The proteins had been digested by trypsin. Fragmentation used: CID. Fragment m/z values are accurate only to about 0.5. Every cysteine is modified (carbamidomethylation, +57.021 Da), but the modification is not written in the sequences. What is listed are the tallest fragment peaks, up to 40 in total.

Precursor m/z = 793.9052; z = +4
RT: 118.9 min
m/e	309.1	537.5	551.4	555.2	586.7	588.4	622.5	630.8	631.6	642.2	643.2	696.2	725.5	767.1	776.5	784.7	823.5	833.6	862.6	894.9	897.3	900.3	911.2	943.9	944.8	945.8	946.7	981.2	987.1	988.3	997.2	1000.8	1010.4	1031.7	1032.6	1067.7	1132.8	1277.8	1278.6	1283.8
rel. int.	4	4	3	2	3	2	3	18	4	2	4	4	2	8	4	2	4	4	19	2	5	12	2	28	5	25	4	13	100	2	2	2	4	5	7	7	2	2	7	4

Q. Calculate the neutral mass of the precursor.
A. 3171.592 Da = 4 × (m/z − 1.00728).

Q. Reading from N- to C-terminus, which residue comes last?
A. The residue is arginine (R).

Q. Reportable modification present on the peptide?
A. Yes, it bears a heavy SILAC label on K8 and a heavy SILAC label on R26.

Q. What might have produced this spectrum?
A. TIEMISEK(+8)VDEPFINQQHLDELEQLR(+10) (prob. 0.99)

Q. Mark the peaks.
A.
  987.1 y24+++
  943.9 y23+++
  945.8 y15++
  862.6 y21+++
  630.8 y15+++
  981.2 y24-H2O+++ or y24-NH3+++
  900.3 y22+++
  767.1 y12++
  1067.7 y17++
  897.3 y14++
  823.5 y13++
  1010.4 y16++
  833.6 y20+++
  588.4 b5+
  555.2 y4+

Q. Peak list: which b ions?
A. b5.

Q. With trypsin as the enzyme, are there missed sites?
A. Count: 0.

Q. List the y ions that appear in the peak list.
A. y4, y12, y13, y14, y15, y16, y17, y20, y21, y22, y23 and y24.